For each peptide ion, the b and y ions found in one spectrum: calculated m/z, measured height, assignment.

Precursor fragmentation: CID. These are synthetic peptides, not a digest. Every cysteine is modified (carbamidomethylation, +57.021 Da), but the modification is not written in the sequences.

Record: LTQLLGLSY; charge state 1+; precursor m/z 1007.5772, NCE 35
> 343.198/2 <b3>
> 456.282/5 <b4>
> 552.303/9 <y5>
> 569.366/17 <b5>
> 626.387/20 <b6>
> 665.387/5 <y6>
> 739.471/100 <b7>
> 793.445/5 <y7>
> 826.503/73 <b8>

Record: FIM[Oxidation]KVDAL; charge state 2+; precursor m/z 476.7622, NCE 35
> 203.139/6 <y2>
> 261.160/25 <b2>
> 318.166/2 <y3>
> 346.686/1 <y6(2+)>
> 375.696/2 <b6(2+)>
> 403.228/13 <y7(2+)>
> 408.195/11 <b3>
> 411.215/14 <b7(2+)>
> 417.234/1 <y4>
> 536.290/2 <b4>
> 545.329/14 <y5>
> 635.359/7 <b5>
> 692.365/100 <y6>
> 750.385/10 <b6>
> 805.449/3 <y7>
> 821.423/22 <b7>

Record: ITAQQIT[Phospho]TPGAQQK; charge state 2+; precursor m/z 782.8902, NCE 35
> 275.171/3 <y2>
> 286.176/2 <b3>
> 365.198/2 <y7(2+)>
> 403.230/12 <y3>
> 414.235/5 <b4>
> 455.705/2 <y8(2+)>
> 474.267/2 <y4>
> 512.247/1 <y9(2+)>
> 531.289/3 <y5>
> 542.293/12 <b5>
> 628.341/100 <y6>
> 640.306/10 <y11(2+)>
> 655.377/24 <b6>
> 675.824/18 <y12(2+)>
> 726.348/13 <y13(2+)>
> 729.389/27 <y7>
> 836.391/2 <b7>
> 910.403/33 <y8>
> 937.439/10 <b8>
> 1023.487/14 <y9>
> 1091.513/1 <b10>
> 1151.546/3 <y10>
> 1162.550/2 <b11>
> 1290.609/2 <b12>
> 1418.667/2 <b13>

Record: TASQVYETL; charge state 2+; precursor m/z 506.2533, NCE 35
> 173.092/3 <b2>
> 233.150/22 <y2>
> 362.192/60 <y3>
> 388.183/6 <b4>
> 487.251/97 <b5>
> 525.255/95 <y4>
> 624.324/10 <y5>
> 650.314/100 <b6>
> 752.383/2 <y6>
> 779.357/32 <b7>
> 839.415/2 <y7>
> 880.405/30 <b8>

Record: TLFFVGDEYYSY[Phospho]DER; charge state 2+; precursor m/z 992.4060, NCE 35
> 304.162/3 <y2>
> 362.207/4 <b3>
> 419.188/4 <y3>
> 509.276/8 <b4>
> 602.713/3 <y8(2+)>
> 608.344/9 <b5>
> 660.227/1 <y9(2+)>
> 662.218/8 <y4>
> 665.366/3 <b6>
> 688.738/3 <y10(2+)>
> 738.272/7 <y11(2+)>
> 749.250/32 <y5>
> 780.393/7 <b7>
> 811.806/27 <y12(2+)>
> 885.340/40 <y13(2+)>
> 909.435/12 <b8>
> 912.313/37 <y6>
> 941.882/5 <y14(2+)>
> 1072.499/13 <b9>
> 1075.377/30 <y7>
> 1204.419/11 <y8>
> 1235.562/13 <b10>
> 1319.446/18 <y9>
> 1322.594/4 <b11>
> 1376.468/100 <y10>
> 1475.536/26 <y11>
> 1565.624/2 <b12>
> 1622.605/10 <y12>
> 1680.651/4 <b13>
> 1769.673/2 <y13>
> 1809.693/3 <b14>

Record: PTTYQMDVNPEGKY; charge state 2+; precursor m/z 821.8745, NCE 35
> 300.155/3 <b3>
> 310.176/4 <y2>
> 367.198/20 <y3>
> 463.219/6 <b4>
> 496.240/20 <y4>
> 526.740/19 <y9(2+)>
> 590.769/1 <y10(2+)>
> 591.277/19 <b5>
> 593.293/100 <y5>
> 672.300/2 <y11(2+)>
> 707.336/58 <y6>
> 722.318/32 <b6>
> 731.338/14 <b13(2+)>
> 773.348/6 <y13(2+)>
> 806.404/25 <y7>
> 837.345/28 <b7>
> 921.431/44 <y8>
> 936.413/38 <b8>
> 1050.456/73 <b9>
> 1052.472/63 <y9>
> 1147.509/3 <b10>
> 1180.530/31 <y10>
> 1276.551/31 <b11>
> 1333.573/12 <b12>
> 1343.594/22 <y11>
> 1444.641/27 <y12>
> 1461.668/2 <b13>
> 1545.689/5 <y13>

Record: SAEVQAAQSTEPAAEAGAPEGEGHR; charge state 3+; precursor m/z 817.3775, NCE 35
> 288.119/9 <b3>
> 342.657/1 <y6(2+)>
> 369.199/5 <y3>
> 387.187/10 <b4>
> 391.183/6 <y7(2+)>
> 426.702/1 <y8(2+)>
> 455.212/2 <y9(2+)>
> 490.731/2 <y10(2+)>
> 498.242/3 <y4>
> 515.246/7 <b5>
> 555.263/6 <y5>
> 586.283/16 <b6>
> 590.771/2 <y12(2+)>
> 657.320/15 <b7>
> 674.816/33 <y14(2+)>
> 684.306/1 <y6>
> 739.337/16 <y15(2+)>
> 781.359/24 <y7>
> 785.379/15 <b8>
> 789.861/40 <y16(2+)>
> 833.377/51 <y17(2+)>
> 852.396/3 <y8>
> 872.411/9 <b9>
> 897.406/48 <y18(2+)>
> 909.417/7 <y9>
> 932.925/98 <y19(2+)>
> 968.443/100 <y20(2+)>
> 973.458/3 <b10>
> 980.454/5 <y10>
> 1032.473/70 <y21(2+)>
> 1082.007/23 <y22(2+)>
> 1102.501/4 <b11>
> 1109.497/3 <y11>
> 1138.507/2 <b24(2+)>
> 1146.528/6 <y23(2+)>
> 1348.624/3 <y14>